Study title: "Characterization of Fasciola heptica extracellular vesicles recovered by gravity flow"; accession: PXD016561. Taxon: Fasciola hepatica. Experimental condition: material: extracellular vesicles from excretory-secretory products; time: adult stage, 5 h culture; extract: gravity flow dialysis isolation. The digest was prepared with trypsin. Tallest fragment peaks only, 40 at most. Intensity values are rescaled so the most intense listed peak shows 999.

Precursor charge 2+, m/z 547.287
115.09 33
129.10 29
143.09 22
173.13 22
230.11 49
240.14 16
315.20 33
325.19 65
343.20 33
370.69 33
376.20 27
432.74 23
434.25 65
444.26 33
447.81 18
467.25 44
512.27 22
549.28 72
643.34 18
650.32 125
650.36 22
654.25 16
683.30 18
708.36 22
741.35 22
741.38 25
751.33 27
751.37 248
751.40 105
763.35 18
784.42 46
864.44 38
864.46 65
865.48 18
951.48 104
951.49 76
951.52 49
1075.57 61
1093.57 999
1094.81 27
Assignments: {"a2": 115.09, "b3": 230.11, "a4": 315.20, "b4-H2O": 325.19, "b4": 343.20, "y6^2+": 376.20, "y7^2+": 432.74, "y3": 434.25, "y8-H2O^2+": 467.25, "y4": 549.28, "y5": 650.32, "y6": 751.37, "y7": 864.46, "y8": 951.49, "precursor": 1093.57}
ID: AASITTDMKR
Assignment confidence: 99%
Modified residues: none
Intensity explained: 70%
Precursor neutral mass: 1092.559 Da
Order not shown by the fragments: M8-R10